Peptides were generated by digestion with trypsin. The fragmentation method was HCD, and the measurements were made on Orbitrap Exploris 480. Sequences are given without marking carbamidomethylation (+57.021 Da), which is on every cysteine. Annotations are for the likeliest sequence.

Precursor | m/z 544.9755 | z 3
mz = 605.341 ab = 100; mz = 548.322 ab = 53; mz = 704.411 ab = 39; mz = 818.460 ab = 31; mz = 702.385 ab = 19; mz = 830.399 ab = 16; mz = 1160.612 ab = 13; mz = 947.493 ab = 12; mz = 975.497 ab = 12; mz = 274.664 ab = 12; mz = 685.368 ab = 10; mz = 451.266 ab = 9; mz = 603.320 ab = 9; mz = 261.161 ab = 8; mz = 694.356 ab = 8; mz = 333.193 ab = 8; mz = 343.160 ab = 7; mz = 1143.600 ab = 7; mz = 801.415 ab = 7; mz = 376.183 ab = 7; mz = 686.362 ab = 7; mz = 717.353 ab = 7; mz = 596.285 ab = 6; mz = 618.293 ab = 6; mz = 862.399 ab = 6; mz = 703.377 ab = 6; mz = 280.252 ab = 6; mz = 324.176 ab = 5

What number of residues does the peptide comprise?
The peptide has 14 residues.

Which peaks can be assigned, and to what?
451.266 [y3 +YLR] | 548.322 [y4 +P] | 274.664 [y4 2+] | 605.341 [y5 +G] | 704.411 [y6 +V] | 818.460 [y7 +N] | 1160.612 [y10 +DNL] | 702.385 [b6] | 261.161 [internal LF] | 343.160 [internal IDN]

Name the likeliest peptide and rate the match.
VLFIDNLNVGPYLR (prob. 0.99)

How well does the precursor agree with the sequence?
Using the theoretical m/z of 544.9751, one obtains an error of +0.7 ppm.

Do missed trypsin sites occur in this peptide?
The peptide contains none.

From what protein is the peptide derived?
DNA-directed RNA polymerase subunit beta (rpoB, Q1D7U3), residues 357 to 370.